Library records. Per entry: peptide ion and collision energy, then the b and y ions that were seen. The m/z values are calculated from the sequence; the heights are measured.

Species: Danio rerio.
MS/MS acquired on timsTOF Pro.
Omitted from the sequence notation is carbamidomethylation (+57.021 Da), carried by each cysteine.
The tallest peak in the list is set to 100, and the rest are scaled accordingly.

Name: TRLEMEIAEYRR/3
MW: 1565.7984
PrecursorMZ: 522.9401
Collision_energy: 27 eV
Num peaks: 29
247.645 45 y3++
258.156 21 b2
312.167 48 y4++
316.165 28 b5++
331.220 7 y2
347.685 24 y5++
371.240 22 b3
380.687 22 b6++
404.227 100 y6++
437.229 29 b7++
468.749 43 y7++
472.747 16 b8++
494.283 26 y3
500.283 69 b4
534.269 27 y8++
537.268 6 b9++
598.790 63 y9++
623.326 28 y4
631.323 32 b5
655.332 29 y10++
694.363 26 y5
696.851 17 b11++
733.383 6 y11++
760.366 22 b6
807.447 12 y6
873.450 6 b7
936.490 24 y7
944.487 14 b8
1073.530 24 b9

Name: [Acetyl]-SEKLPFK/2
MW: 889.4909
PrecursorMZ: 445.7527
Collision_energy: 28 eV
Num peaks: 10
259.092 4 b2
294.181 24 y2
387.187 51 b3
391.234 71 y3
500.271 100 b4
504.318 33 y4
597.324 23 b5
632.413 12 y5
744.393 11 b6
761.456 19 y6

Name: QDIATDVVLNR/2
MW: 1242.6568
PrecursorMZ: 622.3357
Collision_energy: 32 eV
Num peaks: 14
244.093 47 b2
289.162 50 y2
357.177 24 b3
402.246 56 y3
428.214 30 b4
501.314 61 y4
600.383 16 y5
644.289 52 b6
715.410 21 y6
743.357 27 b7
816.457 24 y7
887.495 100 y8
1000.579 26 y9
1115.605 28 y10

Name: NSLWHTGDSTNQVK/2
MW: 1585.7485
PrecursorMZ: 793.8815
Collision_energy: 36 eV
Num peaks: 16
315.166 100 b3
374.240 12 y3
488.283 54 y4
501.246 56 b4
589.330 36 y5
638.305 56 b5
676.362 68 y6
739.352 56 b6
791.389 55 y7
796.374 12 b7
848.411 56 y8
911.401 28 b8
949.458 28 y9
998.433 29 b9
1086.517 24 y10
1272.597 32 y11

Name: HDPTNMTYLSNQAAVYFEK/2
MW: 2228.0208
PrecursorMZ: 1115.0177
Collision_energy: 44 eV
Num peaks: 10
565.237 98 b5
586.287 64 y4
696.277 100 b6
797.325 64 b7
827.430 57 y7
955.488 98 y8
960.388 75 b8
1069.531 17 y9
1073.472 64 b9
1156.563 49 y10